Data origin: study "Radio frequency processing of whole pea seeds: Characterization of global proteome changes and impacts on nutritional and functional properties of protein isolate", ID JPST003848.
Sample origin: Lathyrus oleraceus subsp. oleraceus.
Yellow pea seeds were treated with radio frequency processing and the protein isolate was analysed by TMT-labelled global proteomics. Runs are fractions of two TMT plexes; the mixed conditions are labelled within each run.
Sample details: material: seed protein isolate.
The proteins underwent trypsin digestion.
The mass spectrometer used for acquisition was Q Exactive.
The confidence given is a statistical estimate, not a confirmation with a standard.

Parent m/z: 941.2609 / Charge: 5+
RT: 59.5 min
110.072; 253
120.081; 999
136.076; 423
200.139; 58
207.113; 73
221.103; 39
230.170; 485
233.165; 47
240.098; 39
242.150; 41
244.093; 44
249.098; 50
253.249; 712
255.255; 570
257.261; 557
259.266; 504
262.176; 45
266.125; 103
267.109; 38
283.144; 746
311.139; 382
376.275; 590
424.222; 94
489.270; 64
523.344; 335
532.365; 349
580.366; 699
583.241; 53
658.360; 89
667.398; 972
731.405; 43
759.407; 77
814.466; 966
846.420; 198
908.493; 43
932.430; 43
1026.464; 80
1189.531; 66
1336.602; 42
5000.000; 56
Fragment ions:
110.072,Imm-H
120.081,Imm-F
136.076,Imm-Y
230.170,tag ion
242.150,internal LQ
244.093,internal EN
249.098,internal HE-H2O
262.176,y2++
266.125,internal QH
267.109,internal HE
283.144,a2
311.139,b2
376.275,y1
424.222,b3
523.344,y2
580.366,y3
667.398,y4
814.466,y5
932.430,b8
1189.531,b10
1336.602,b11
Peptide matches:
1. FYLAGNHEQEFLQYQHQQGGK(+229.16)QEQENEGNNIFSGFK(+229.16) | fairly confident
Modifications: a TMT 6/10/11-plex tag on K21 and a TMT 6/10/11-plex tag on K36
Molecular formula: C204[13C]8H307N55[15N]2O65
Share of listed intensity explained: 67%
Precursor neutral mass: 4701.268 Da